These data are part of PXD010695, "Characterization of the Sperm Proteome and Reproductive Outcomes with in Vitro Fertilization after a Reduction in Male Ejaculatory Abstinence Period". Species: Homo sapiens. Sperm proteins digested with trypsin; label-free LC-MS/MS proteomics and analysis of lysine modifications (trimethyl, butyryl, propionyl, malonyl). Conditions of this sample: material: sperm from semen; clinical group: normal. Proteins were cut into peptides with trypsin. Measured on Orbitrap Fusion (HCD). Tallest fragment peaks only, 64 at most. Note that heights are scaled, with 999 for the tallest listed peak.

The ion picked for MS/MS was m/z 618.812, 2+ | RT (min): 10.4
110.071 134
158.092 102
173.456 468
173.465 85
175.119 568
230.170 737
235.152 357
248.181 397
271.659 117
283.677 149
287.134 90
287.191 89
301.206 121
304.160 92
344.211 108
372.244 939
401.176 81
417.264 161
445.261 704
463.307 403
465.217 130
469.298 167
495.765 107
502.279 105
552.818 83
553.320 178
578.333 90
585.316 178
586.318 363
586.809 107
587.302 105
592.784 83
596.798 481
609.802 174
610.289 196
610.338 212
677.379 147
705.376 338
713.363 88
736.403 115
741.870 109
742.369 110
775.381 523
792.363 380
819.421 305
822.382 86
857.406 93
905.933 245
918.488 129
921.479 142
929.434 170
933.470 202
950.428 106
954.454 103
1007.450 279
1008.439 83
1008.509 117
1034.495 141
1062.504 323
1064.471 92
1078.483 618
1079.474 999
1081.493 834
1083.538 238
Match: (+229.16)-GGTPYNNER 99%
Mods: a TMT 6/10/11-plex tag on the N-terminus
Calculated monoisotopic mass: 1235.6098 Da
Intensity explained: 30%
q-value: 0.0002
Neutral mass: 1235.609 Da
Ion assignments: 175.119 is y1; 304.160 is y2; 792.363 is y6; 950.428 is y8; 287.191 is b1; 344.211 is b2; 445.261 is b3; 705.376 is b5; 819.421 is b6; 933.470 is b7; 1062.504 is b8; 158.092 is y1-NH3; 287.134 is y2-NH3; 401.176 is y3-NH3; 417.264 is a3; 677.379 is a5; 609.802 is precursor-H2O^2; 230.170 is tag ion
Likely interfering peptide: (+229.16)-SGQSADSK(+229.16), 2+, precursor 619.34. Ions: 463.307 is y2; 502.279 is b3; 578.333 is y3; 736.403 is y5; 775.381 is b6; 921.479 is y7